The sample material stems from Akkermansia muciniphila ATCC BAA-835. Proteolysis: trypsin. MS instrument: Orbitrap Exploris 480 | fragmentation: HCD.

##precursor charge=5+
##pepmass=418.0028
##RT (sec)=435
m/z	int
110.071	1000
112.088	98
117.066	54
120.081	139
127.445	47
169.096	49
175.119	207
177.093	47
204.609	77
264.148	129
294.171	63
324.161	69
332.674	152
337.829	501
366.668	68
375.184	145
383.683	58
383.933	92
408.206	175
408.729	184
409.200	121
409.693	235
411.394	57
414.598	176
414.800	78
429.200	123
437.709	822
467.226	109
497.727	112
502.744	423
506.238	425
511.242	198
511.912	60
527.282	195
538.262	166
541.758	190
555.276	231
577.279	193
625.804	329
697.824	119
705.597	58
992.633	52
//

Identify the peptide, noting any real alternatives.
RHNFHGSPAAHGSMMHRR (prob. 0.99)

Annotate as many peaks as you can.
110.071: immonium H, 437.709: y7 2+, 337.829: y8 3+, 506.238: y8 2+, 502.744: b9 2+, 625.804: y11 2+, 409.693: b7-H2O 2+, 555.276: b4, 175.119: y1, 511.242: y14 3+, 527.282: a4, 577.279: y10 2+, 541.758: y9 2+, 414.598: parent-NH3 5+, 408.206: b3, 538.262: b10 2+, 375.184: b6 2+, 120.081: immonium F, 429.200: y7-NH3 2+, 409.200: y6 2+, 697.824: y13 2+, 497.727: y8-NH3 2+, 467.226: b8 2+, 112.088: immonium R-NH3, 414.800: parent-NH3 5+ isotope, 204.609: b3 2+, 366.668: b6-NH3 2+, 294.171: b2, 169.096: int. PA